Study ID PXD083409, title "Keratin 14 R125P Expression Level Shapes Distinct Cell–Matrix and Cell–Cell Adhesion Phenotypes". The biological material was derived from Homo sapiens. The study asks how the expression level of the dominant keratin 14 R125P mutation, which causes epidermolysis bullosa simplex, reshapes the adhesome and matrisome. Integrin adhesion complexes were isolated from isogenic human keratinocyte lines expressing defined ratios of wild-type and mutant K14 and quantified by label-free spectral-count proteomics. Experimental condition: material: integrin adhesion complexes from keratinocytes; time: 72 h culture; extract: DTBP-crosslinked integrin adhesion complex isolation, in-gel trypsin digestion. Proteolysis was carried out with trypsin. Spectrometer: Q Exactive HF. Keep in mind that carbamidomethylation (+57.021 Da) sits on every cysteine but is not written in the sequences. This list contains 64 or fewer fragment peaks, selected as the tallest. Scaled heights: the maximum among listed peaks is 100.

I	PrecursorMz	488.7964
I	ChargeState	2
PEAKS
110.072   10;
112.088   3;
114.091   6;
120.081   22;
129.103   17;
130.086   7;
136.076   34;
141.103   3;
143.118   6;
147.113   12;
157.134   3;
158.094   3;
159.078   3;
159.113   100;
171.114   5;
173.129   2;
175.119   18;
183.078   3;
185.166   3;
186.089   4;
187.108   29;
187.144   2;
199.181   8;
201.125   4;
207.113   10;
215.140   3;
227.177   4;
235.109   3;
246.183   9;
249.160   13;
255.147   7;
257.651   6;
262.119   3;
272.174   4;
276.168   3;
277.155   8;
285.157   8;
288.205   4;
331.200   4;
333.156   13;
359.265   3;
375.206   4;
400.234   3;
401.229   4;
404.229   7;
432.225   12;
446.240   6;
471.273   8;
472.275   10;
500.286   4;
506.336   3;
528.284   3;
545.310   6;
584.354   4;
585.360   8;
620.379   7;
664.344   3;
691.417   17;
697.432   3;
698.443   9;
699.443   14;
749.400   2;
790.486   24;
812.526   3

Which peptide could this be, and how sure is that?
SVVANFIVK
Assignment confidence: 99%
Close rivals: n/a

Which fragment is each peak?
{"159.11": "a2", "187.11": "b2", "790.49": "y7", "120.08": "immonium F", "691.42": "y6", "129.10": "y1-H2O", "333.16": "ANF internal", "147.11": "y1", "432.23": "VANF internal", "246.18": "y2", "285.16": "VAN internal", "130.09": "y1-NH3", "620.38": "y5", "446.24": "ANFI internal", "143.12": "VA-CO internal", "171.11": "VA internal", "186.09": "AN internal", "375.21": "NFI internal", "506.34": "y4", "262.12": "NF internal", "158.09": "AN-CO internal", "359.27": "y3"}

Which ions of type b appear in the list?
b2.

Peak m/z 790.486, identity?
The signal at m/z 790.486 corresponds to y7, namely the last 7 residues (VANFIVK), charge 1+.